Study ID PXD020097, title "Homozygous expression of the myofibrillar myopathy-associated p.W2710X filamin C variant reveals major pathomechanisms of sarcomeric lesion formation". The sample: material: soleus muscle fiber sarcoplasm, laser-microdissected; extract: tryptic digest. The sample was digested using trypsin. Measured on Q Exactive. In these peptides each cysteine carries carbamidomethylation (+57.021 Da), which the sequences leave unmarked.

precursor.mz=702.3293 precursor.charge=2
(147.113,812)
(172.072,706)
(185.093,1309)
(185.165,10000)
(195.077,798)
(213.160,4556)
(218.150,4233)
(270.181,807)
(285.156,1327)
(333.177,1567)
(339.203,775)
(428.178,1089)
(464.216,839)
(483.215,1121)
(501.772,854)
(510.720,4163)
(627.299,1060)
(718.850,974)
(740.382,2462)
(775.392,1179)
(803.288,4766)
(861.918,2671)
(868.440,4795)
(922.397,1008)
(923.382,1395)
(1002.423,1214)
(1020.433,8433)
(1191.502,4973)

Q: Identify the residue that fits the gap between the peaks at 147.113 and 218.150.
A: Gap of 71.037 observed, consistent with residue mass 71.037 for alanine (A).

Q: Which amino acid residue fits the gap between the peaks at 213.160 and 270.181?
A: The interval measures 57.021 and matches glycine (G), residue mass 57.021.

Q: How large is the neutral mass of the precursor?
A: A neutral mass of 1402.644 Da follows from (m/z − 1.00728) × 2.

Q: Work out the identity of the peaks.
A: y1 +K (147.113), y2 +A (218.150), y3 +N(deam) (333.177), y4 +M (464.216), y8 (923.382), y9 +P (1020.433), y9^2 (510.720), y11 +GN (1191.502), b2 +VL (213.160), b3 +G (270.181), y9-H2O (1002.423), a2 (185.165), internal GN (172.072), internal PS (185.093), internal LGN (285.156), internal PSNE (428.178)

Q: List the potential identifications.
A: VLGNPSNEEMN(deam)AK (confident, 99%)

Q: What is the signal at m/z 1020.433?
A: The m/z 1020.433 peak is y9, meaning the last 9 residues (PSNEEMNAK), charge 1+.